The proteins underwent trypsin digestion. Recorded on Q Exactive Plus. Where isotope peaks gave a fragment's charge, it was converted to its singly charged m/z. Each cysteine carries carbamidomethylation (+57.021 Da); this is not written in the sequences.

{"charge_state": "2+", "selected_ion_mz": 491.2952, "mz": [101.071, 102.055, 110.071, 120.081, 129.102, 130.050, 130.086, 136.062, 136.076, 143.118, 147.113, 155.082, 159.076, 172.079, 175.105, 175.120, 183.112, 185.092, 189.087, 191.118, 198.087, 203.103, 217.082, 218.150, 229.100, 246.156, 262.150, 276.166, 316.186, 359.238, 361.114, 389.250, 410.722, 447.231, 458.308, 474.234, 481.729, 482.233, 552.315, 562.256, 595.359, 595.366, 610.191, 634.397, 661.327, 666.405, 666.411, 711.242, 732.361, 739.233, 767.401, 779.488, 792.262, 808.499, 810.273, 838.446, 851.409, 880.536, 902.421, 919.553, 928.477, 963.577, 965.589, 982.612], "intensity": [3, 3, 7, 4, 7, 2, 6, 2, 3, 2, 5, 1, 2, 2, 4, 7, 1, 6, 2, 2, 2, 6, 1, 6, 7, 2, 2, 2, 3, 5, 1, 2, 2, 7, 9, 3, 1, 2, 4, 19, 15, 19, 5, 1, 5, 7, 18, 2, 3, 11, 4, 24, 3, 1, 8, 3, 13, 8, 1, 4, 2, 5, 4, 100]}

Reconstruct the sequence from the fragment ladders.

The precursor, m/z 491.2952 with charge state 2+, has neutral mass 980.576 Da.

Starting from water plus a proton (19.018), the y series reads from the C-terminus:
y1 175.120: +156.102 = R
y2 246.156: +71.036 = A
y3 359.238: +113.082 = L/I
y4 458.308: +99.070 = V
y5 595.366: +137.058 = H
y6 666.405: +71.039 = A
y7 779.488: +113.083 = L/I
y8 880.536: +101.048 = T
Gap from the last y ion to MH+: 101.05 = T

b ions in order from the N-terminus, measured from a proton (1.007):
b2 203.103: +202.096 = perhaps A + M, or T + T (order unknown)
b3 316.186: +113.083 = L/I

The sequence assigned to this spectrum is TTLAHVIAR, and its computed mass is 980.577 Da. The mass differences alone cannot distinguish L from I.

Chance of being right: 99%
Assigned peaks:
m/z 175.12: y1
m/z 246.16: y2
m/z 359.24: y3
m/z 458.31: y4
m/z 595.37: y5
m/z 666.41: y6
m/z 779.49: y7
m/z 880.54: y8
m/z 203.10: b2
m/z 316.19: b3
m/z 185.09: b2-H2O
m/z 175.11: a2
m/z 110.07: immonium H